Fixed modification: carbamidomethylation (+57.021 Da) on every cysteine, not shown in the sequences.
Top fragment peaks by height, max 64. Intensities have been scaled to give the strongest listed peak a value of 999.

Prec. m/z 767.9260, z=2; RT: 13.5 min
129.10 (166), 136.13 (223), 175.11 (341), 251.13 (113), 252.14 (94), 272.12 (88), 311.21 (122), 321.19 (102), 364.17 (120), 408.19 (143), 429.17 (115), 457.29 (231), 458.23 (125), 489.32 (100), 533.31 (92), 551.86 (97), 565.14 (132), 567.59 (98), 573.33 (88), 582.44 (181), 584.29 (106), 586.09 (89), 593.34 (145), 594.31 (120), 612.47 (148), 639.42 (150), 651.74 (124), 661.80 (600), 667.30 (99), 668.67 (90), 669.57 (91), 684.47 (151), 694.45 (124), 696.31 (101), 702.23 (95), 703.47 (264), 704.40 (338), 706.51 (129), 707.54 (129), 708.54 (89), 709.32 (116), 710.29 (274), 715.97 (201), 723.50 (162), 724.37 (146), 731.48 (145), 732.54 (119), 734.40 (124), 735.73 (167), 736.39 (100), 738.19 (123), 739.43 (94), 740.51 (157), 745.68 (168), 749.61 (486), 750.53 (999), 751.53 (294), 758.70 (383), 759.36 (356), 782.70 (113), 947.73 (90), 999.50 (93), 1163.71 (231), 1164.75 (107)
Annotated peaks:
y1 175.11
y10 1163.71
b6 582.44
p-18^2 758.70
y10 isotope 1164.75
Likeliest peptide: KTAAPIHTQNQAVR
Confidence: favoured
Measured neutral mass: 1533.837 Da

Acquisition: This sample is of Toxoplasma gondii origin. Digestion: trypsin. Note that the instrument was Orbitrap Eclipse. Fragment tolerance: 0.5 m/z.